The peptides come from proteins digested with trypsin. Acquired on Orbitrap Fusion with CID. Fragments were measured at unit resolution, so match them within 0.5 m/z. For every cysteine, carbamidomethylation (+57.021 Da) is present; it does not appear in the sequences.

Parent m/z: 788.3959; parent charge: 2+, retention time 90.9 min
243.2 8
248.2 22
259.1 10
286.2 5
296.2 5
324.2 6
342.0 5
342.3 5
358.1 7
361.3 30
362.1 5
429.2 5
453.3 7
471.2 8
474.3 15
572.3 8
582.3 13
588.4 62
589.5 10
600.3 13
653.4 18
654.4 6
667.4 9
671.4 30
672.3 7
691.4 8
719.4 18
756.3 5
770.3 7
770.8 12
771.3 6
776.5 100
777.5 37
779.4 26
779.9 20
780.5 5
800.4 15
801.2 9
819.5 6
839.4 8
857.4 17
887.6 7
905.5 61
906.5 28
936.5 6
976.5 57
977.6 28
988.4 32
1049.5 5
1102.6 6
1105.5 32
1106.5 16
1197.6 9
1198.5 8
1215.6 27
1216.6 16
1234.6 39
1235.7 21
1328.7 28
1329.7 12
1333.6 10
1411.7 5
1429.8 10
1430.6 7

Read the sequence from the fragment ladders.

The uncharged mass of the precursor at m/z 788.3959 (2+) is 1574.777 Da.

The y ions, taken from the C-terminus, build up from water plus a proton (19.018):
y2 248.2: +229.2 = a mass that would fit D + N, or K/Q + T
y3 361.3: +113.1 = L/I
y4 474.3: +113.0 = L/I
y5 588.4: +114.1 = N
y6 719.4: +131.0 = M
y7 776.5: +57.1 = G
y8 905.5: +129.0 = E
y9 976.5: +71.0 = A
y10 1105.5: +129.0 = E
y11 1234.6: +129.1 = E
y12 1333.6: +99.0 = V
Step from the last y ion to MH+: 242.2 = a mass that would fit E + L/I, or K/Q + N

From the N-terminus, the b series, with one proton (1.007) as its origin:
b2 243.2: +242.2 = a mass that would fit E + L/I, or K/Q + N
b3 342.3: +99.1 = V
b4 471.2: +128.9 = E
b5 600.3: +129.1 = E
b6 671.4: +71.1 = A
b7 800.4: +129.0 = E
b8 857.4: +57.0 = G
b9 988.4: +131.0 = M
b10 1102.6: +114.2 = N
b11 1215.6: +113.0 = L/I
b12 1328.7: +113.1 = L/I
b13 1429.8: +101.1 = T
Subtract the last b ion from the whole peptide (MH+, less water): 128.0 = K/Q

What the steps support is [gap 242.2]VEEAEGMNLLT(K/Q); they leave the rest open. L = Leu or Ile.

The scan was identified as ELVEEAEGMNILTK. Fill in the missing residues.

The gap of 242.2 is EL, calculated 242.127.
Whole peptide: calculated 1574.786 Da, measured 1574.777.

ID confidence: near certain, 99%
Explained peaks:
| m/z | ion |
|---|---|
| 248.2 | y2 |
| 361.3 | y3 |
| 474.3 | y4 |
| 588.4 | y5 |
| 719.4 | y6 |
| 776.5 | y7 |
| 905.5 | y8 |
| 976.5 | y9 |
| 1105.5 | y10 |
| 1234.6 | y11 |
| 1333.6 | y12 |
| 667.4 | y12++ |
| 243.2 | b2 |
| 342.3 | b3 |
| 471.2 | b4 |
| 600.3 | b5 |
| 671.4 | b6 |
| 800.4 | b7 |
| 857.4 | b8 |
| 988.4 | b9 |
| 1102.6 | b10 |
| 1215.6 | b11 |
| 1328.7 | b12 |
| 1429.8 | b13 |
| 887.6 | y8-H2O |
| 324.2 | b3-H2O |
| 582.3 | b5-H2O |
| 653.4 | b6-H2O |
| 839.4 | b8-H2O |
| 1197.6 | b11-H2O |
| 1411.7 | b13-H2O |
| 572.3 | a5 |
| 779.4 | prec-H2O++ |
| 362.1 | y3 iso1 |
| 589.5 | y5 iso1 |
| 654.4 | b6-H2O iso1 |
| 672.3 | b6 iso1 |
| 777.5 | y7 iso1 |
| 906.5 | y8 iso1 |
| 977.6 | y9 iso1 |
| 1106.5 | y10 iso1 |
| 1216.6 | b11 iso1 |
| 1235.7 | y11 iso1 |
| 1329.7 | b12 iso1 |
| 1430.6 | b13 iso1 |